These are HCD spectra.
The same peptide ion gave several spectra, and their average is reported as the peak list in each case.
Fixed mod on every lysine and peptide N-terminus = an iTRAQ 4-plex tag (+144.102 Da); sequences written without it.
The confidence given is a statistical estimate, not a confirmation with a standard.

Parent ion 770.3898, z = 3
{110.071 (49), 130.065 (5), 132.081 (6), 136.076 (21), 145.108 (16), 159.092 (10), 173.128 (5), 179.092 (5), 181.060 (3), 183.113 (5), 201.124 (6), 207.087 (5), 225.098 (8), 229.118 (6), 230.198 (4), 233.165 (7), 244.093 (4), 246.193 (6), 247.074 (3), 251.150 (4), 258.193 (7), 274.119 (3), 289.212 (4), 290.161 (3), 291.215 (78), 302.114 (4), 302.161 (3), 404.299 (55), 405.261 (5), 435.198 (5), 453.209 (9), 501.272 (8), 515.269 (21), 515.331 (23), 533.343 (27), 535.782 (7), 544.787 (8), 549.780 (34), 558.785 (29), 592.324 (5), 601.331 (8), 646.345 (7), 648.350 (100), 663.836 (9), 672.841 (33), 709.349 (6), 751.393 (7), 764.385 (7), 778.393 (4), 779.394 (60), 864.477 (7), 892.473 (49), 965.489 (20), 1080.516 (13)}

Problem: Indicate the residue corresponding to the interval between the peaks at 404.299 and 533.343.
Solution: The separation is 129.044, consistent with glutamate (E) at residue mass 129.043.

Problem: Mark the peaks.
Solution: H immonium 110.071, tag ion 145.108, W immonium 159.092, internal-SI-CO 173.128, internal-SI-H2O 183.113, internal-SI 201.124, internal-HS-H2O 207.087, internal-HS 225.098, internal-ID 229.118, a1 230.198, internal-QD 244.093, internal-DM 247.074, internal-LH 251.150, b1 258.193, internal-DW-CO 274.119, y1 291.215, internal-DW 302.114, y2 404.299, b2 405.261, internal-HSID 453.209, b7^2 515.269, y3-H2O 515.331, y3 533.343, b8-H2O^2 549.780, b8^2 558.785, b4 648.350, b10-H2O^2 663.836, b10^2 672.841, y10^2 709.349, a5 751.393, p-H2O^3 764.385, b5 779.394, a6 864.477, b6 892.473, y6 965.489, y7 1080.516

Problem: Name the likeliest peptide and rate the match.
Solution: LFQDMLHSIDWMDEIK
Confidence: confident
Next best: nothing close

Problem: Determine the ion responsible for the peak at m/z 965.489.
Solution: m/z 965.489 is identified as y6, representing the last 6 residues (WMDEIK), charge 1+.

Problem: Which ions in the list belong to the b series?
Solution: b1, b2, b4, b5, b6, b7, b8 and b10.